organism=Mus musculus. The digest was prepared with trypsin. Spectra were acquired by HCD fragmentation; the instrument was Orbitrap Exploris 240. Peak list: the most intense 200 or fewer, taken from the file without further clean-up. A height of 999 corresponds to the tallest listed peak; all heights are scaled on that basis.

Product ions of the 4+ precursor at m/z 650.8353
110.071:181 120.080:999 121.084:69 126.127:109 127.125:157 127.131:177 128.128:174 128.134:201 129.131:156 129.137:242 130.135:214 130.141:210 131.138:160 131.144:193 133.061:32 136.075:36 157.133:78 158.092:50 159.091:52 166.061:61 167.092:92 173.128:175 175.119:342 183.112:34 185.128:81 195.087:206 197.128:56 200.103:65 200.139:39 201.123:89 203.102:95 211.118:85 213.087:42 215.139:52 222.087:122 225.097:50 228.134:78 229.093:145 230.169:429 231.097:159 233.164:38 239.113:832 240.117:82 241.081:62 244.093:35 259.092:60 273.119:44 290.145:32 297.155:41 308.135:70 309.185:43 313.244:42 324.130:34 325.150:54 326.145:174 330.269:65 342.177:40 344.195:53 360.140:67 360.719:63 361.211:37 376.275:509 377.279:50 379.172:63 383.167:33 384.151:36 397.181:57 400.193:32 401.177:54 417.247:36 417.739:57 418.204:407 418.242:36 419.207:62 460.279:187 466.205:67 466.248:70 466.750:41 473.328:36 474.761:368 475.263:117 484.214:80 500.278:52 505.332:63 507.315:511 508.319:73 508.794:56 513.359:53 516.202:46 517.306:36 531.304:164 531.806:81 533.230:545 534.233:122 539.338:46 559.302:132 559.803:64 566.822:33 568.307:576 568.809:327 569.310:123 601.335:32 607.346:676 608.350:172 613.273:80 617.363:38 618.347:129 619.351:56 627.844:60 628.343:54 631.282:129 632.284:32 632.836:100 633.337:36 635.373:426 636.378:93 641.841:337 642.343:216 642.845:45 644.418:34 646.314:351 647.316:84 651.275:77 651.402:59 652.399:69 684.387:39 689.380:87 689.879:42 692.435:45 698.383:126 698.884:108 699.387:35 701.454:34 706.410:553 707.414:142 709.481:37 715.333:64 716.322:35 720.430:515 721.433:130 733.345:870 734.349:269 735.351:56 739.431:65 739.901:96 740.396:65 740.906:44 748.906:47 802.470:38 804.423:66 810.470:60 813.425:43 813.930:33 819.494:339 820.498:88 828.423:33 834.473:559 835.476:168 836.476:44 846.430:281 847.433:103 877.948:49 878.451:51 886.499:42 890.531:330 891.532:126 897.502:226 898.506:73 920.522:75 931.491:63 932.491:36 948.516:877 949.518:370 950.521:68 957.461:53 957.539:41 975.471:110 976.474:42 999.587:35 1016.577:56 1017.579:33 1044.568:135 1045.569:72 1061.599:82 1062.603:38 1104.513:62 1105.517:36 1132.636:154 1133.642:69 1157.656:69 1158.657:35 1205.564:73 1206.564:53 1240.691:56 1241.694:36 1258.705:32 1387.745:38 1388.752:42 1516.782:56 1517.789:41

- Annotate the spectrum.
  120.080 [imm. F]; 733.345 [y6+]; 239.113 [b2+]; 568.307 [b8++]; 533.230 [y4+]; 230.169 [tag ion]; 418.204 [y3+]; 646.314 [y5+]; 175.119 [y1+]; 641.841 [b9++]; 568.809 [b8++ 13C]; 846.430 [y7+]; 734.349 [y6+ 13C]; 129.137 [reporter]; 642.343 [b9++ 13C]; 130.135 [reporter]; 130.141 [reporter]; 128.134 [reporter]; 131.144 [reporter]; 110.071 [imm. H]; 127.131 [reporter]; 173.128 [LS-CO internal]; 326.145 [b3+]; 128.128 [reporter]; 131.138 [reporter]; 231.097 [TE internal]; 127.125 [reporter]; 129.131 [reporter]; 559.302 [b8-H2O++]; 631.282 [b6+]; 698.383 [b10++]; 569.310 [b8++ 13C2]; 534.233 [y4+ 13C]; 975.471 [y8+]; 126.127 [reporter]; 698.884 [b10++ 13C]; 847.433 [y7+ 13C]; 632.836 [b9-H2O++]; 739.901 [b11-H2O++]; 203.102 [TE-CO internal]; 201.123 [LS internal]; 689.380 [b10-H2O++]; 211.118 [a2+]; 647.316 [y5+ 13C]; 240.117 [b2+ 13C]; 484.214 [b5+]; 613.273 [b6-H2O+]; 1205.564 [y10+]; 308.135 [b3-H2O+]; 121.084 [imm. F 13C]; 652.399 [FFK[TMT6plex] internal]; 360.140 [TEE internal]; 466.205 [b5-H2O+]; 804.423 [b12-H2O++]; 739.431 [SFFK[TMT6plex] internal]; 559.803 [b8-H2O++ 13C]; 715.333 [y6-H2O+]; 505.332 [FK[TMT6plex] internal]; 379.172 [b4-H2O+]; 1104.513 [y9+]; 241.081 [EE-H2O internal]; 419.207 [y3+ 13C]; 259.092 [EE internal]; 397.181 [b4+]; 197.128 [LT-H2O internal]; 735.351 [y6+ 13C2]; 401.177 [y3-NH3+]; 957.461 [y8-H2O+]; 1206.564 [y10+ 13C]; 215.139 [LT internal]; 878.451 [b13++ 13C]; 225.097 [HS internal]; 158.092 [y1-NH3+]; 877.948 [b13++]; 748.906 [b11++]; 516.202 [y4-NH3+]; 642.845 [b9++ 13C2]; 273.119 [y2-NH3+]; 813.425 [b12++]; 689.879 [b10-H2O++ 13C]; 213.087 [TE-H2O internal]; 976.474 [y8+ 13C]; 1105.517 [y9+ 13C]; 633.337 [b9-H2O++ 13C]; 244.093 [DQ internal]; 716.322 [y6-NH3+]; 699.387 [b10++ 13C2]; 183.112 [LS-H2O internal]; 813.930 [b12++ 13C]; 383.167 [HSAS internal]; 828.423 [y7-H2O+]; 290.145 [y2+]; 632.284 [b6+ 13C]; 400.193 [y3-H2O+]

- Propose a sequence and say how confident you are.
  - THSASFFK[TMT6plex]FLTEELSLDQDR, 99%

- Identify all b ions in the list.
  b2, b3, b4, b5, b6, b8, b9, b10, b11, b12 and b13.

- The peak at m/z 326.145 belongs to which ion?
  The peak at m/z 326.145 is b3+: the first 3 residues (THS), charge 1+.

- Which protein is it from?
  D-dopachrome decarboxylase (Ddt, O35215), residues 76 to 95 (shared; other genes: 1).